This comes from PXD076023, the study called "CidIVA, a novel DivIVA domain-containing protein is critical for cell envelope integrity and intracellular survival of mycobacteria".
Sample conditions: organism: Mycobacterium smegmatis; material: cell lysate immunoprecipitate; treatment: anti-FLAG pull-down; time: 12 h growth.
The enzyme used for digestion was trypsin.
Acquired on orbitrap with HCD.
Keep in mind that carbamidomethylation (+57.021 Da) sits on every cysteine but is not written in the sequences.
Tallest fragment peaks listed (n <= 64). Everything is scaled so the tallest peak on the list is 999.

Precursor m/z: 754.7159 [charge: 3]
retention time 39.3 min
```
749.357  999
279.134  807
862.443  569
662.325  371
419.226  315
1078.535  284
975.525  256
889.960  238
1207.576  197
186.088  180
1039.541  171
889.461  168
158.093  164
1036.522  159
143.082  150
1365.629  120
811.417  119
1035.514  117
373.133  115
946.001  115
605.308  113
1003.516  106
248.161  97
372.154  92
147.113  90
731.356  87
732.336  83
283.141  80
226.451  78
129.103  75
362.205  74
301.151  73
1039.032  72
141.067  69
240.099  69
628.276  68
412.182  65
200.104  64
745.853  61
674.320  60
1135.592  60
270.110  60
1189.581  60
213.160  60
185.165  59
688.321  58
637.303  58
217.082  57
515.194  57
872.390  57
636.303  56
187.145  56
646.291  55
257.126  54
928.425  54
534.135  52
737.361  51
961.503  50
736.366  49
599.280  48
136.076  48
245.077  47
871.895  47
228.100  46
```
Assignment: NAADLGVSVNTDHLDLLTHEK
Probability: 90%
PTMs: none; Molecular formula: C96H156N28O35; Calculated mass: 2261.1288 Da; Explained intensity: 25%; Cleavages seen: 6 of 20; Precursor neutral mass: 2261.126 Da; Stretches of unproven order: N1-A2, G6-V7, S8-E20
Fragment annotation: 129.103 [y1-H2O], 147.113 [y1], 158.093 [a2], 186.088 [b2], 240.099 [b3-NH3], 257.126 [b3], 362.205 [y6-NH3++], 372.154 [b4], 419.226 [y7-H2O++], 811.417 [y14++], 889.461 [y16++], 889.960 [y16++ iso1], 946.001 [y17++], 1003.516 [y18++], 1039.032 [y19++], 1039.541 [y19++ iso1]